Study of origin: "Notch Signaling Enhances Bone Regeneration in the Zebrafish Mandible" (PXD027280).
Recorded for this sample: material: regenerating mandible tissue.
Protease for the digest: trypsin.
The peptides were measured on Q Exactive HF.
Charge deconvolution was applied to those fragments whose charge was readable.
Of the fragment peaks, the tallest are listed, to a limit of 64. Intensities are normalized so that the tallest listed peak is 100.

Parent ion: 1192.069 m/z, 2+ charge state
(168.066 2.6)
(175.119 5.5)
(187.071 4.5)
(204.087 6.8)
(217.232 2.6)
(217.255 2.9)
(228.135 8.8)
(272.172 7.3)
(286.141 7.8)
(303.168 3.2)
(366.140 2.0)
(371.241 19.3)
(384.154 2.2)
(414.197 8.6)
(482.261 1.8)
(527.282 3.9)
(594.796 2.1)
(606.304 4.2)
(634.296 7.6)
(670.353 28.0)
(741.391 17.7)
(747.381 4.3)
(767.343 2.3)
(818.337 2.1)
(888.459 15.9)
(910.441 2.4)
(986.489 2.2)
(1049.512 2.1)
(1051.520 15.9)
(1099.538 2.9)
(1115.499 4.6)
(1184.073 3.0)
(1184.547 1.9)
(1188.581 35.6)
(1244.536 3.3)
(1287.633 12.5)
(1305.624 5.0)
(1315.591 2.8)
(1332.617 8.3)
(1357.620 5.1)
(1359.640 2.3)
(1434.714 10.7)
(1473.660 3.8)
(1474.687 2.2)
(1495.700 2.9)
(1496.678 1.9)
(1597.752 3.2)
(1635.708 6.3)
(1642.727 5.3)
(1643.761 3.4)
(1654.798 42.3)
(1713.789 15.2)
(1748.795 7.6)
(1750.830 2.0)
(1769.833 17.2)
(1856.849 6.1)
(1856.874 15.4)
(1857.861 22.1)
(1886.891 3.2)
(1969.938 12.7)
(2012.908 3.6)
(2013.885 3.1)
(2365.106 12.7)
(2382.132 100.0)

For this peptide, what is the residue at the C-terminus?
Arginine, symbol R.

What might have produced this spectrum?
GEVQISN[Deamidated]GYFVHYFAPSDVPR (99%)

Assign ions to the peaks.
y1 (175.119), b2 (187.071), int(VQ) (228.135), y2 (272.172), b3 (286.141), y3 (371.241), b4 (414.197), b5 (527.282), y10^2 (594.796), y6 (670.353), y7 (741.391), y8 (888.459), y18^2 (1049.512), y9 (1051.520), y10 (1188.581), y11 (1287.633), b12-NH3 (1315.591), b12 (1332.617), y12 (1434.714), b13 (1495.700), y14 (1654.798), b15 (1713.789), y15 (1769.833), y16 (1856.849), y17 (1969.938), b18 (2012.908)

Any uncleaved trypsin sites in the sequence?
The peptide contains none.

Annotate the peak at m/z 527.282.
Assignment for m/z 527.282: b5, i.e. the first 5 residues (GEVQI), charge 1+.